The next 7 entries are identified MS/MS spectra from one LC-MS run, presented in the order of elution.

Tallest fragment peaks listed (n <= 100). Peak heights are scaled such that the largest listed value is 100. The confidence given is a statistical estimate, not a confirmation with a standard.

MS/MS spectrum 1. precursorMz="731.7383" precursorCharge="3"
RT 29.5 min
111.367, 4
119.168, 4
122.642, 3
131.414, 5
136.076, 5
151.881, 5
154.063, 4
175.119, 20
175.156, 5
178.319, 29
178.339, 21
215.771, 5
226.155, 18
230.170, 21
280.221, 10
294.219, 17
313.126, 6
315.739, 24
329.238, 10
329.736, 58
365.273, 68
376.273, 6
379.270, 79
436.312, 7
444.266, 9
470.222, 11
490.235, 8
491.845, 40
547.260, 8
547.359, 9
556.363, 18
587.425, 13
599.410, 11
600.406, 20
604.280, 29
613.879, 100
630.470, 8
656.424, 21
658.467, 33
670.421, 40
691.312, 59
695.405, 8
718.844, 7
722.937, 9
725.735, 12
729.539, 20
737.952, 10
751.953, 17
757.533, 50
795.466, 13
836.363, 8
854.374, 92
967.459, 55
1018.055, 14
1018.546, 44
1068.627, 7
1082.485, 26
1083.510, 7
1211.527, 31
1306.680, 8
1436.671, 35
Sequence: [+229.1629]-KAVPK[+229.1629]EDIYSGGGGGGSR (95%)
Identified fragments:
136.076 → Y immonium
175.119 → y1
230.170 → intact tag
490.235 → y6
491.845 → b5²⁺
547.260 → y7
547.359 → b6-H2O²⁺
556.363 → b6²⁺
604.280 → y8
613.879 → b7²⁺
670.421 → b8²⁺
691.312 → y9
725.735 → precursor-H2O³⁺
751.953 → b9²⁺
795.466 → b10²⁺
836.363 → y10-H2O
854.374 → y10
967.459 → y11
1082.485 → y12
1211.527 → y13

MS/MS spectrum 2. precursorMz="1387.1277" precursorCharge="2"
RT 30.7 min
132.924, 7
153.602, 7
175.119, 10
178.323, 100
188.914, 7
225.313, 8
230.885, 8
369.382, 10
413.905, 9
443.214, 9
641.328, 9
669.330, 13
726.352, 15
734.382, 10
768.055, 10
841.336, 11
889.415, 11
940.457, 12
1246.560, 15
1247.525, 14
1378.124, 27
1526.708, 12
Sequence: [+229.1629]-GMGGHGYGGAGDASSGFHGGHFVHMR picked at isotope +1 (90%)
Identified fragments:
175.119 → y1
443.214 → y3
669.330 → b5
726.352 → b6
889.415 → b7
940.457 → y8
1246.560 → b12
1378.124 → precursor-NH3²⁺
1526.708 → y14

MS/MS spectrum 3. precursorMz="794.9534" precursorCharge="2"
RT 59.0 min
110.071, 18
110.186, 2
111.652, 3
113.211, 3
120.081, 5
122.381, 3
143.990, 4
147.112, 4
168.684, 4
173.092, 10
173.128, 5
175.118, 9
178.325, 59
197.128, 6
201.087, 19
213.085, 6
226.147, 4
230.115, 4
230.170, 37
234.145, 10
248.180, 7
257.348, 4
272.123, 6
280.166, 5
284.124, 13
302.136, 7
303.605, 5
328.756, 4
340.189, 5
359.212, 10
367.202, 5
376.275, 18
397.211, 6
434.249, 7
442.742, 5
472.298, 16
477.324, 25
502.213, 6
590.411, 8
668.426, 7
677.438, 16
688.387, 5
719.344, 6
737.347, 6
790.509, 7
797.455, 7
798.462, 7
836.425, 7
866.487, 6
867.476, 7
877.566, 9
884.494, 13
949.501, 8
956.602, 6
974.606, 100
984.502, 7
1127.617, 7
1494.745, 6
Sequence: AEAETLPSLSITK[+229.1629] (99%)
Identified fragments:
173.092 → a2
201.087 → b2
230.170 → intact tag
272.123 → b3
284.124 → internal-AET-H2O
302.136 → internal-AET
376.275 → y1
477.324 → y2
502.213 → b5
590.411 → y3
677.438 → y4
956.602 → y7-H2O
974.606 → y7

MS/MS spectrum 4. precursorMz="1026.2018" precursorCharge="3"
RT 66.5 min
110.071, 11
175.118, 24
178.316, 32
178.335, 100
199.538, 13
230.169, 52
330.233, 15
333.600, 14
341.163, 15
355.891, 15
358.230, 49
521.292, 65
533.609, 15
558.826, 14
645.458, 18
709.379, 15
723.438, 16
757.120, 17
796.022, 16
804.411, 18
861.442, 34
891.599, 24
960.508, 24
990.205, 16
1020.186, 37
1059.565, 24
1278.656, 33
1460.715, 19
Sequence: [+229.1629]-QYPWGVVQVENENHC[+57.0215]DFVK[+229.1629]LR picked at isotope +1 (99%)
Identified fragments:
110.071 → H immonium
175.118 → y1
230.169 → intact tag
330.233 → a1
358.230 → b1
521.292 → b2
645.458 → y3
709.379 → y9²⁺
804.411 → b4
861.442 → b5
891.599 → y5
960.508 → b6
1020.186 → precursor-NH3³⁺
1059.565 → b7

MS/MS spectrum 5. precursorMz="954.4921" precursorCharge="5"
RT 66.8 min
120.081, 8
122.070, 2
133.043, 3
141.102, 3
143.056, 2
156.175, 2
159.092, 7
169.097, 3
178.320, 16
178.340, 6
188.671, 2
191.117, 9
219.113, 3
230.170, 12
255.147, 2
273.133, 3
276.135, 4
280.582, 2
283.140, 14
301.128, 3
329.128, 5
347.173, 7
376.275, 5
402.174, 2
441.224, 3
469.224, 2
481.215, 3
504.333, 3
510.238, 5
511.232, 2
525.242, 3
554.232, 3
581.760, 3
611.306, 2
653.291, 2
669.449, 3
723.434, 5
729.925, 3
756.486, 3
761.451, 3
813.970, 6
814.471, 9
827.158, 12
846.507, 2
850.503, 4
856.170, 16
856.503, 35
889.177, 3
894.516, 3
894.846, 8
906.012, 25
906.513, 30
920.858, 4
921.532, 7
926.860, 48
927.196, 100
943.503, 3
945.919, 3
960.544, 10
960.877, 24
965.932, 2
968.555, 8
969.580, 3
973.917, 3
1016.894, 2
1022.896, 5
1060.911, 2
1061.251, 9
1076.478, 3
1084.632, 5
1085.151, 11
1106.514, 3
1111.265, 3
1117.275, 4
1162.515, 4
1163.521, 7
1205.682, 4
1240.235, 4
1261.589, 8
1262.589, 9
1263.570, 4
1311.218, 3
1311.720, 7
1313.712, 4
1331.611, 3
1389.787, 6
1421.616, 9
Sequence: AFQYVETHGEVC[+57.0215]PANWTPDSPTIK[+229.1629]PSPAASK[+229.1629]EYFQK[+229.1629] (99%)
Identified fragments:
120.081 → F immonium
133.043 → C(cam) immonium
159.092 → W immonium
191.117 → a2
219.113 → b2
230.170 → intact tag
283.140 → internal-PAN
329.128 → internal-C[+57.0215]PA
347.173 → b3
376.275 → y1
469.224 → internal-PANW
504.333 → y2
510.238 → b4
581.760 → b10²⁺
611.306 → internal-PDSPTI
669.449 → internal-PTIK[+229.1629]
723.434 → y13³⁺
729.925 → y8²⁺
813.970 → y10²⁺
814.471 → y4
827.158 → y16³⁺
856.170 → y17³⁺
856.503 → y17³⁺ 13C
894.516 → y18³⁺
894.846 → y18³⁺ 13C
906.012 → y12²⁺
906.513 → y12²⁺ 13C
926.860 → y19³⁺
927.196 → y19³⁺ 13C
943.503 → y5
960.544 → y20³⁺
960.877 → y20³⁺ 13C
1084.632 → y13²⁺
1162.515 → b10
1240.235 → y16²⁺
1261.589 → b11
1262.589 → b11 13C
1389.787 → y19²⁺
1421.616 → b12

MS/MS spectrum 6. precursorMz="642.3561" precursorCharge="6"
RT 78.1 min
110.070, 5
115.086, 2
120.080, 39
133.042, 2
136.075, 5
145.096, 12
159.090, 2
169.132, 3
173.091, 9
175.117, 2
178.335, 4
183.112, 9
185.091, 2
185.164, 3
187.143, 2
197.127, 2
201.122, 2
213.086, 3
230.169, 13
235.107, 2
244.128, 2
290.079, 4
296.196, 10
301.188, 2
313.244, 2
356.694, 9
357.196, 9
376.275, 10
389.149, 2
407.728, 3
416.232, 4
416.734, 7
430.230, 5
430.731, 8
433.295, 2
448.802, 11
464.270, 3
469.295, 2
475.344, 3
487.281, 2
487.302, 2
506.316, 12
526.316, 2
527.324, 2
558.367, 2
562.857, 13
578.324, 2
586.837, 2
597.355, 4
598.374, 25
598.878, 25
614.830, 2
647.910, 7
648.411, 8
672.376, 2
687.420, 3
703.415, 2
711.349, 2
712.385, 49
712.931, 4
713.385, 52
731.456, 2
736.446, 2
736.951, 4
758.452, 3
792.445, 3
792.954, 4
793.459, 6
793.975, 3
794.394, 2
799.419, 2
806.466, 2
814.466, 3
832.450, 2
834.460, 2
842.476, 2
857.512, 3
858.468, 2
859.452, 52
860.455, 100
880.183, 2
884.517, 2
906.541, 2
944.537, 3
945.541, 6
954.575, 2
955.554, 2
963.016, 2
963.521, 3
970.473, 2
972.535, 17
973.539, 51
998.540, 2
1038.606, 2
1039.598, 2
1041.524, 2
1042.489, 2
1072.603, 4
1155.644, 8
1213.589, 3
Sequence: TAASGIPYHSEVPVSLK[+229.1629]EAVC[+57.0215]EVALDYK[+229.1629]K[+229.1629] (90%)
Identified fragments:
110.070 → H immonium
133.042 → C(cam) immonium
136.075 → Y immonium
145.096 → a2
173.091 → b2
230.169 → intact tag
244.128 → b3
376.275 → y1
448.802 → y3²⁺
506.316 → y4²⁺
562.857 → y5²⁺
598.374 → y6²⁺
598.878 → y6²⁺ 13C
647.910 → y7²⁺
648.411 → y7²⁺ 13C
703.415 → y8-H2O²⁺
792.445 → y9²⁺
955.554 → y19³⁺
1213.589 → b12

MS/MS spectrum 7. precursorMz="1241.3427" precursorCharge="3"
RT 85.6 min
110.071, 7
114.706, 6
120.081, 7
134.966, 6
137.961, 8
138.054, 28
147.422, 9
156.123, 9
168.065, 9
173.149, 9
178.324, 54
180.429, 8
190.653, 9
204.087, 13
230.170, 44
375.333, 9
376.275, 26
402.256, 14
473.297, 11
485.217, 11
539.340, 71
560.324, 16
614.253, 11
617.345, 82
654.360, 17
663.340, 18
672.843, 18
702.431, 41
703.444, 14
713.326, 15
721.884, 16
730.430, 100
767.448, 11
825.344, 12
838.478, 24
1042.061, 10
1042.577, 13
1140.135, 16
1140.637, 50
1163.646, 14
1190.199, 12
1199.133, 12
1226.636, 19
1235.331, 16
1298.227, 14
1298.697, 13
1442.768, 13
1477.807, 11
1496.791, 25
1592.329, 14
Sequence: [+229.1629]-TAASGIPYHSEVPVSLK[+229.1629]EAVC[+57.0215]EVALDYK[+229.1629] picked at isotope +1 (99%)
Identified fragments:
110.071 → H immonium
230.170 → intact tag
376.275 → y1
402.256 → b2
473.297 → b3
485.217 → internal-PYHS
539.340 → y2
560.324 → b4
614.253 → internal-PYHSE
617.345 → b5
654.360 → y3
663.340 → y9²⁺
702.431 → a6
713.326 → internal-PYHSEV
721.884 → b12²⁺
730.430 → b6
767.448 → y4
838.478 → y5
1042.061 → y14²⁺
1140.135 → y16²⁺
1140.637 → y16²⁺ 13C
1226.636 → y8
1235.331 → precursor-NH3³⁺
1442.768 → b12
1477.807 → b24²⁺

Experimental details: The sample was obtained from Homo sapiens. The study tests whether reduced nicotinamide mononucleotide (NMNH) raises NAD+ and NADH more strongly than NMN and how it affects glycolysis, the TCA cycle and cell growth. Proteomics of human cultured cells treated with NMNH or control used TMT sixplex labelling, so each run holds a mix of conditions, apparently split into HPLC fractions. Sample conditions: material: cultured cells. Proteolysis: trypsin. The instrument was Orbitrap Fusion Lumos, and the fragmentation method was HCD.